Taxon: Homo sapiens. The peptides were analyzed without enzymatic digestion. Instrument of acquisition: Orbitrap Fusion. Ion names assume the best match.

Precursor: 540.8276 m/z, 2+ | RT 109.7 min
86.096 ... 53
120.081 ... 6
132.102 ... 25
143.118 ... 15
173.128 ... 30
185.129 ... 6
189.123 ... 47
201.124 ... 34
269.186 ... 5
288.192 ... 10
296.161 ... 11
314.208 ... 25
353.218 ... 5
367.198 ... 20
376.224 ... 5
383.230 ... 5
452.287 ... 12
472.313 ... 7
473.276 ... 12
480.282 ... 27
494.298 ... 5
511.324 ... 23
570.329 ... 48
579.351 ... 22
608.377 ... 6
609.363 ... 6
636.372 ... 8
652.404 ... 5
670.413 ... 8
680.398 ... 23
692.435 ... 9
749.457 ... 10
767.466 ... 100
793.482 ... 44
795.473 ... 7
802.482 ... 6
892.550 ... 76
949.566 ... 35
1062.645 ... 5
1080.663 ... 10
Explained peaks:
ion	m/z
y1	132.10
y3	376.22
y4	473.28
y5	570.33
b2	185.13
b5	511.32
b6	608.38
b8	802.48
b5-NH3	494.30
imm(L/I)	86.10
imm(F)	120.08
Match: ALINVPPPFL
Posterior probability: 99%
Other contenders: none in contention
Modifications: none
Molecular formula: C54H85N11O12
Precursor mass error: +2.5 ppm
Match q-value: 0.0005
Taxon: Homo sapiens
Likely co-fragmented peptide: SLLPPTALVGL (2+, m/z 540.84): y2 189.12, b2 201.12, y3 288.19, b3 314.21, y5 472.31, b6 609.36, y7 670.41, b7 680.40, y8 767.47, b8 793.48, b9 892.55, b10 949.57